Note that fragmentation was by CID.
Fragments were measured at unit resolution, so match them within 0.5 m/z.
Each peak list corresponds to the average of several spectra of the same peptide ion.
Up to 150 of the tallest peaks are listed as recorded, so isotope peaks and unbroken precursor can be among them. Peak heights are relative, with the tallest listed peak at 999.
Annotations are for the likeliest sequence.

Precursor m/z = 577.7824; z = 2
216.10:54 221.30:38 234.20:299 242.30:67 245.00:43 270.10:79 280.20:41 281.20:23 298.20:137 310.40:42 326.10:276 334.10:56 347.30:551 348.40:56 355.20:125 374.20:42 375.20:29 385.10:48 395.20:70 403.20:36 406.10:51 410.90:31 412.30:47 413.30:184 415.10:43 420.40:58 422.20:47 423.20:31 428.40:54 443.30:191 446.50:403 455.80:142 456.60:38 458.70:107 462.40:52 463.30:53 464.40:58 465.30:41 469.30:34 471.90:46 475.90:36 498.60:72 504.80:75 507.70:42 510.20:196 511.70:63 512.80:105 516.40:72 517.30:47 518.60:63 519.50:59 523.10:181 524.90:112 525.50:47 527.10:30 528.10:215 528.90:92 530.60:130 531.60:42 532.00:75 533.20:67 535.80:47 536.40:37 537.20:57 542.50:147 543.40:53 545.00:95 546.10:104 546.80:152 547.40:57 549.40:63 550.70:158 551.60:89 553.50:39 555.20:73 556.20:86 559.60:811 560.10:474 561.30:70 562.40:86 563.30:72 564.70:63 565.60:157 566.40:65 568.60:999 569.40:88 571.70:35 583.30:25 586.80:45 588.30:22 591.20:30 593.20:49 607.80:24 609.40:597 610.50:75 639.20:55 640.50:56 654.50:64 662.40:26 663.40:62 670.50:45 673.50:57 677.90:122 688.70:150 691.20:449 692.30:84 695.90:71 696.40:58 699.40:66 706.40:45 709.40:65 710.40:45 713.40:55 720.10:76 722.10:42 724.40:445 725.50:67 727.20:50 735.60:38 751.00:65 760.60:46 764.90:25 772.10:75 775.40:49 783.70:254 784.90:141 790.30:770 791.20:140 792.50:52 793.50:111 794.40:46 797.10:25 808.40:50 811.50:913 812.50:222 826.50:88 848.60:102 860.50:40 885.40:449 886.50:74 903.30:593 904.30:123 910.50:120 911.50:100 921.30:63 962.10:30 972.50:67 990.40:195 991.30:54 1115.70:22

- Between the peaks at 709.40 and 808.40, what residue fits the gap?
  Taking the difference yields 99.00, in agreement with valine (V), residue mass 99.07.

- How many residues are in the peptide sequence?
  10 residues in total.

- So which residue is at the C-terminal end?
  K, that is, lysine.

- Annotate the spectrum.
  234.20 y2 +SK
347.30 y3 +L
446.50 y4 +V
609.40 y5 +Y
724.40 y6 +D
811.50 y7 +S
910.50 y8 +V
455.80 y8(2+)
709.40 b6
808.40 b7 +V
706.40 y6-H2O
793.50 y7-H2O
326.10 b3-H2O
413.30 b4-H2O
790.30 b7-H2O
990.40 b9-H2O
403.20 a4
568.60 parent-H2O(2+)
610.50 y5 13C
725.50 y6 13C
791.20 b7-H2O 13C
812.50 y7 13C
991.30 b9-H2O 13C

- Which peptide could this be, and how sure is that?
  EDVSDYVLSK
Posterior probability: 99%

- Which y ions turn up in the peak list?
  y2, y3, y4, y5, y6, y7 and y8.